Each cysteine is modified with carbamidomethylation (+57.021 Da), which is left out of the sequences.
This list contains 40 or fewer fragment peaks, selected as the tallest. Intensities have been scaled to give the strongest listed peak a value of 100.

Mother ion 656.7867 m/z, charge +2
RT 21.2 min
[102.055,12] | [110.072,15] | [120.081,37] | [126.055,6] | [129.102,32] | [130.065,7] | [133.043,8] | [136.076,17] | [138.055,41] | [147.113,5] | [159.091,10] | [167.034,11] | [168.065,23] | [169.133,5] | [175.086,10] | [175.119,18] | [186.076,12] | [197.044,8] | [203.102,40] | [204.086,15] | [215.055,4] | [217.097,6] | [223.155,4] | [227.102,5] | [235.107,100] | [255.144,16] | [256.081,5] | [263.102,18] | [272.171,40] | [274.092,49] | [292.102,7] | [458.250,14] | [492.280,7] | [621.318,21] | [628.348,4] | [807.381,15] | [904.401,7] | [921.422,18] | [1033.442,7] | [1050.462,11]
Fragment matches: 175.119 y1, 272.171 y2, 458.250 y3, 621.318 y4, 807.381 y6, 921.422 y7, 1050.462 y8, 263.102 b2, 255.144 y2-NH3, 904.401 y7-NH3, 1033.442 y8-NH3, 235.107 a2, 102.055 imm E, 120.081 imm F, 136.076 imm Y, 159.091 imm W
Possible peptides: {"DFENGEYWPR": 0.99}
Molecular formula: C60H77N15O19
Error: +5.2 ppm
Protein: Complement factor B (CFB, P00751)
Position in protein: 108-117
Observed mass: 1311.559 Da

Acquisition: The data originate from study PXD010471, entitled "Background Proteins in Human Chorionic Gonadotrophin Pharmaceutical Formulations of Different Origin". Source organism: Homo sapiens. Enzymatic digestion was performed using trypsin. How were the spectra acquired? On Q Exactive, using HCD.